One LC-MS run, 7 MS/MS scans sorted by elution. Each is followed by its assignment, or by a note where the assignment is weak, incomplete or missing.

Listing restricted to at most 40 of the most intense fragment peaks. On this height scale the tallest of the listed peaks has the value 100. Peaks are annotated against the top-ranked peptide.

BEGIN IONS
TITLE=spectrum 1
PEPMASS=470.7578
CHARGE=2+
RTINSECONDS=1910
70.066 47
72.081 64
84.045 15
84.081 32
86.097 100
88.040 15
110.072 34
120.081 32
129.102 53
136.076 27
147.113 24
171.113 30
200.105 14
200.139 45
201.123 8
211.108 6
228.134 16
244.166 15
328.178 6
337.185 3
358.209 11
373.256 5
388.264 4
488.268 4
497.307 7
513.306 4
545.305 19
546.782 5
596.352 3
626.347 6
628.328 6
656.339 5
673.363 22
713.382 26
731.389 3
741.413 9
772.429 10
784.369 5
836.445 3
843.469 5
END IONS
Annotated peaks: 84.045 (immonium Q-17); 86.097 (immonium L/I); 88.040 (immonium D); 200.105 (b(2)); 513.306 (y(4)); 628.328 (y(5)); 741.413 (y(6))
Putative peptide: AQIDNLTR[Label:13C(6)15N(4)]
Confidence: 35%

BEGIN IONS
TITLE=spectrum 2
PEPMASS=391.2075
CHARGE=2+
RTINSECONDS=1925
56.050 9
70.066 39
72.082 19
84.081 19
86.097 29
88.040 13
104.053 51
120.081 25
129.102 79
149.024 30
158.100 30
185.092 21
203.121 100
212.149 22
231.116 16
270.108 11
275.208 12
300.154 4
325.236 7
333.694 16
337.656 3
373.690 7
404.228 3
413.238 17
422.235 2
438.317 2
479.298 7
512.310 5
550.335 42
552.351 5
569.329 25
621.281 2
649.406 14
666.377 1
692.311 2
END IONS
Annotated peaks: 70.066 (immonium P); 72.082 (immonium V); 86.097 (immonium L/I); 88.040 (a(1)); 185.092 (a(2)); 270.108 (b(3)); 300.154 (y(2)); 333.694 (y(6)^2+); 413.238 (y(3)); 512.310 (y(4)); 569.329 (y(5)); 666.377 (y(6))
Putative peptide: DPGVLDR[Label:13C(6)15N(4)]
Confidence: 90%

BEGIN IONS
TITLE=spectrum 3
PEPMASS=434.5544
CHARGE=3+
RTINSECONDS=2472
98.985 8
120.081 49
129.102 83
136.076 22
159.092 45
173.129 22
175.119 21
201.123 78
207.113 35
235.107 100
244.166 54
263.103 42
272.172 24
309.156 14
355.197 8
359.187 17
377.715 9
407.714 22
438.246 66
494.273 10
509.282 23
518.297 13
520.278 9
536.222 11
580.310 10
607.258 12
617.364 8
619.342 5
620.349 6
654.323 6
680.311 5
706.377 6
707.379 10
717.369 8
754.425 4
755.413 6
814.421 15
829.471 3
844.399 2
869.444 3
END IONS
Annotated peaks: 120.081 (immonium F); 136.076 (immonium Y); 207.113 (a(2)); 235.107 (b(2)); 377.715 (y(6)^2+); 518.297 (y(4)); 617.364 (y(5)); 754.425 (y(6)); 869.444 (y(7))
Putative peptide: SFTPDHVVYAR[Label:13C(6)15N(4)]
Confidence: 98%

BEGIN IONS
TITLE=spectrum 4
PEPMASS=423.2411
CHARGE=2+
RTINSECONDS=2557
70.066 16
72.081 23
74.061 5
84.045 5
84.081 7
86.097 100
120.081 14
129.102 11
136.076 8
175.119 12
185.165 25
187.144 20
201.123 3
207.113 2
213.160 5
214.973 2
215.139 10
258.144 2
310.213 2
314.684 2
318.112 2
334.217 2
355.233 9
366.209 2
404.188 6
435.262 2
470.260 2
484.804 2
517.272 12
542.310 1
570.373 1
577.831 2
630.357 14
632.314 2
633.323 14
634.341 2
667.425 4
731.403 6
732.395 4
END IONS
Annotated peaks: 72.081 (immonium V); 86.097 (immonium L/I); 136.076 (immonium Y); 185.165 (a(2)); 213.160 (b(2)); 355.233 (y(3)); 470.260 (y(4)); 633.323 (y(5)); 732.395 (y(6))
Putative peptide: LVYDGIR[Label:13C(6)15N(4)]
Confidence: 70%

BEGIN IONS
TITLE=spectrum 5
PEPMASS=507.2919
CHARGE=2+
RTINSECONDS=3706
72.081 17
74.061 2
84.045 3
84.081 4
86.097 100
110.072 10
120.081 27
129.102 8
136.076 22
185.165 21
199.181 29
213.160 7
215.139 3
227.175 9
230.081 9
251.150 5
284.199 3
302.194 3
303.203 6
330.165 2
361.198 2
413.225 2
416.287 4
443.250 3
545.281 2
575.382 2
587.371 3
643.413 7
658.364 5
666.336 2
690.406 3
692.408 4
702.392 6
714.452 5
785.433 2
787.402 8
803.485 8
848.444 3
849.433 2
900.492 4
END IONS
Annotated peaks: 84.045 (immonium E-18); 86.097 (immonium L/I); 120.081 (immonium F); 199.181 (a(2)); 227.175 (b(2)); 302.194 (y(2)); 545.281 (y(4)); 658.364 (y(5)); 787.402 (y(6)); 900.492 (y(7))
Putative peptide: LIEIENFK[Label:13C(6)15N(2)]
Confidence: 75%

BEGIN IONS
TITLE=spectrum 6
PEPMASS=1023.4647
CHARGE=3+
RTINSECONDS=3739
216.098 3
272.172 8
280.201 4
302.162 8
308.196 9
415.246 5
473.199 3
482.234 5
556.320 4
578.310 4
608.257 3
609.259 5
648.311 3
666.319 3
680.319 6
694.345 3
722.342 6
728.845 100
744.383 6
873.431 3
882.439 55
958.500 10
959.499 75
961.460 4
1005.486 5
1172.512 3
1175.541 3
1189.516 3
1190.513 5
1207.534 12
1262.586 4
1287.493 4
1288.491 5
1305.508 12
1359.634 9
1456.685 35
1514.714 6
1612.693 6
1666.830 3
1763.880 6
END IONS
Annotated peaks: 216.098 (b(2)); 272.172 (y(2)); 308.196 (int. PPL); 473.199 (b(4)); 482.234 (int. PQQQ); 556.320 (y(5)); 666.319 (int. PSPQQQ); 680.319 (y(13)^2+); 728.845 (y(14)^2+); 744.383 (y(7)); 873.431 (y(8)); 882.439 (y(17)^2+); 1175.541 (y(11)); 1207.534 (b(11)-98); 1262.586 (y(12)); 1287.493 (b(11)-18); 1288.491 (b(11)-17); 1305.508 (b(11)); 1359.634 (y(13)); 1456.685 (y(14)); 1514.714 (b(14)-98); 1612.693 (b(14)); 1666.830 (y(16)); 1763.880 (y(17))
Putative peptide: SQQES[Phospho]PSPQQQPPLPPSSQSEGMGQVPR
Confidence: 55%
Other candidates: SQQESPS[Phospho]PQQQPPLPPSSQSEGMGQVPR - 30%
The fragments leave the site open.

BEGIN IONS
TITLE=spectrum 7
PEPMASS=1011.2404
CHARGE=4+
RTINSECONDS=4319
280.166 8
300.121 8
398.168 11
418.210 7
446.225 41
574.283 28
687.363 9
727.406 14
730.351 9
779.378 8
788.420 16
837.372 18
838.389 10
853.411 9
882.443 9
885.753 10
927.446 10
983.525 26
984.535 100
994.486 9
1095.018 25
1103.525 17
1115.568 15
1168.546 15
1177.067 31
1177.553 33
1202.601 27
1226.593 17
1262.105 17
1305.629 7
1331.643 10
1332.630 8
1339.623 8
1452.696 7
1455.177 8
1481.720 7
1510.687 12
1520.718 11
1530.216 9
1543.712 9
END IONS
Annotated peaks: 300.121 (int. PDS); 446.225 (y(4)); 574.283 (y(6)); 687.363 (y(7)); 788.420 (y(8)); 853.411 (b(15)^2+); 984.535 (y(10)); 1095.018 (b(21)-17^2+); 1103.525 (b(21)^2+); 1115.568 (y(11)); 1168.546 (b(22)-17^2+); 1177.067 (b(22)^2+); 1202.601 (y(12)); 1226.593 (b(23)^2+); 1262.105 (b(24)^2+); 1305.629 (b(25)^2+); 1331.643 (y(13)); 1455.177 (b(28)-18^2+); 1520.718 (b(29)-18^2+)
Putative peptide: KEPVLVQTTDSS[Phospho]PSRPASSASFVASTESMPVTLGAPDSK
Confidence: 50%
Other candidates: KEPVLVQTTDS[Phospho]SPSRPASSASFVASTESMPVTLGAPDSK - 15%; KEPVLVQTTDSSPS[Phospho]RPASSASFVASTESMPVTLGAPDSK - 5%
The fragments leave the site open.

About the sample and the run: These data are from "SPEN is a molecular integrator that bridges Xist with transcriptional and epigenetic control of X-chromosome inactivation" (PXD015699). Organism: Mus musculus. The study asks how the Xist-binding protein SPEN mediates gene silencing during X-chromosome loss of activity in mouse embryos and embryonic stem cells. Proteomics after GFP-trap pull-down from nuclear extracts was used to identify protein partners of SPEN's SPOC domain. Sample conditions: material: nuclear extract; extract: GFP-trap immunoprecipitate. The protein sample was treated with trypsin for digestion. Fragmentation by HCD; spectra measured on Q Exactive HF-X.